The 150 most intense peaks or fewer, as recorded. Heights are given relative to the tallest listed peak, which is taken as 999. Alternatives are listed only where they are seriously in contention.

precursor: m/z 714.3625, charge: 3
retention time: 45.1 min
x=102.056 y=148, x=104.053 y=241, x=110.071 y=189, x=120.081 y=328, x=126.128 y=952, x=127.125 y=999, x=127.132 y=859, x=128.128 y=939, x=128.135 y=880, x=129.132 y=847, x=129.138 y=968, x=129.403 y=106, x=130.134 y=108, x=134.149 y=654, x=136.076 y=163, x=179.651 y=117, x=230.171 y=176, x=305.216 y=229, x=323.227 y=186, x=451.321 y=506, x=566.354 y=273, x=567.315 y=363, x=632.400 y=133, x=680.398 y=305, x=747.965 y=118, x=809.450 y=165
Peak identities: 451.321 -> y1 +K[TMTpro], 566.354 -> y2 +D, 567.315 -> b2 +[TMTpro]-DF, 680.398 -> b3 +I, 809.450 -> b4 +E, 102.056 -> Imm-E, 104.053 -> Imm-M, 120.081 -> Imm-F, 136.076 -> Imm-Y, 305.216 -> intact tag, 126.128 -> tag reporter, 127.125 -> tag reporter, 127.132 -> tag reporter, 128.128 -> tag reporter, 128.135 -> tag reporter, 129.132 -> tag reporter, 129.138 -> tag reporter, 130.134 -> tag reporter, 134.149 -> tag reporter
Match: [TMTpro]-DFIETQMENYDK[TMTpro] (0.90)
Matched intensity: 91%
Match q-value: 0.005
Protein match: Small conductance calcium-activated potassium channel protein 2 (Kcnn2, P58390)
Protein positions: 798-809
Species: Mus musculus
Neutral mass: 2140.066 Da

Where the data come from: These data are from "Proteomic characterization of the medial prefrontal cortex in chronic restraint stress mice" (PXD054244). Source species: Mus musculus. Chronic restraint stress was used to model depression in mice, and proteins of the medial prefrontal cortex were compared between stressed and control mice by TMT-labelled quantitative proteomics. Differential proteins were analysed for functional enrichment, pointing to synaptic function, autophagy and Wnt2b/beta-catenin signalling. Protease: trypsin. Which instrument? Orbitrap Fusion Lumos.